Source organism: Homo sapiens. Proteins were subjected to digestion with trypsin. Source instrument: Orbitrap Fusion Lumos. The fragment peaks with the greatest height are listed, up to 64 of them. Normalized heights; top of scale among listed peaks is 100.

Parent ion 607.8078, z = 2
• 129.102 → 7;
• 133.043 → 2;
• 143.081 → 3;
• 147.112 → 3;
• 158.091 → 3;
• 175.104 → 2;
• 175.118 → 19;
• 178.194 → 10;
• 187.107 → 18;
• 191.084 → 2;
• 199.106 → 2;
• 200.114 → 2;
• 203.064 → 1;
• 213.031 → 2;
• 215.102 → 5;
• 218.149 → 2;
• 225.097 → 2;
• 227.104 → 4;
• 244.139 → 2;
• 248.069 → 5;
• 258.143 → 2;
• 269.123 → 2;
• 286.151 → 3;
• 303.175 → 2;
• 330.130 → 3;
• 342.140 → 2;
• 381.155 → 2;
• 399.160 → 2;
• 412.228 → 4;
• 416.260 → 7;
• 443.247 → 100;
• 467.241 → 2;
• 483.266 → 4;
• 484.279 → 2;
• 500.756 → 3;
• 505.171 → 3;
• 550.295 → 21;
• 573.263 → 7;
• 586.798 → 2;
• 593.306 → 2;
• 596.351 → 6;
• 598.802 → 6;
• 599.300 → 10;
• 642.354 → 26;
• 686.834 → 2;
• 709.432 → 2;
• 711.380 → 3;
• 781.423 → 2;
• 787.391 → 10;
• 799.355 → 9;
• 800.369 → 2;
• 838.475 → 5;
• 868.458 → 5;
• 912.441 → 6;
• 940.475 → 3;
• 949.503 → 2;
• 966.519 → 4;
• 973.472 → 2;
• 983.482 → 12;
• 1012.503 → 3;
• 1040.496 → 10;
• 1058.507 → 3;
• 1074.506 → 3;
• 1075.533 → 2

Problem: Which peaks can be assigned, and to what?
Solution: {"175.12": "y1", "303.18": "y2", "416.26": "y3", "642.35": "y5", "443.25": "y7^2+", "500.76": "y8^2+", "550.30": "y9^2+", "215.10": "b2", "330.13": "b3", "573.26": "b5", "799.36": "b7", "912.44": "b8", "1040.50": "b9", "158.09": "y1-NH3", "286.15": "y2-NH3", "781.42": "y6-NH3", "868.46": "y7-NH3", "983.48": "y8-NH3", "187.11": "a2", "1012.50": "a9", "598.80": "prec-H2O^2+", "599.30": "prec-NH3^2+", "199.11": "internal PE-CO", "203.06": "internal DS", "227.10": "internal PE", "244.14": "internal SR"}

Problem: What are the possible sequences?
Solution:
1. DVDSRPEIQR - high